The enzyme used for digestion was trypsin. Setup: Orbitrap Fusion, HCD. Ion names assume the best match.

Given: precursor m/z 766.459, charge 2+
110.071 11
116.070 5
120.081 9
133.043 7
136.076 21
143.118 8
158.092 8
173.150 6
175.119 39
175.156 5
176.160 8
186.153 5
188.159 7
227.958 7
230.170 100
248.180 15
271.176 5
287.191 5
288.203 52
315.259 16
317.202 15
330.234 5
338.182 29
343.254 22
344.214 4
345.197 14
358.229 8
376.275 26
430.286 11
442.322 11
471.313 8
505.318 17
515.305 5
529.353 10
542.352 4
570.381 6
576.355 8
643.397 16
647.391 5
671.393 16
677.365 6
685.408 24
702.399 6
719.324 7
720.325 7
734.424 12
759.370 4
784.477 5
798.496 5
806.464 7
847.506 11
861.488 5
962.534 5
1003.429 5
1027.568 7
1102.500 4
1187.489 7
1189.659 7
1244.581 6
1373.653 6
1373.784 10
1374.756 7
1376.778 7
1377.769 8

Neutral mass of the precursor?
The value is 1530.903 Da, the product of (m/z − 1.00728) and 2.

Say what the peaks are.
376.275 y1; 505.318 y2; 576.355 y3; 647.391 y4; 734.424 y5; 847.506 y6; 962.534 y7; 1189.659 y9; 343.254 b1; 442.322 b2; 570.381 b3; 685.408 b4; 798.496 b5; 315.259 a1; 230.170 whole tag

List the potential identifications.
{"(tmt)-IVQDISAAEK(tmt)": "very strong, 99%"}

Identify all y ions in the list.
y1, y2, y3, y4, y5, y6, y7 and y9.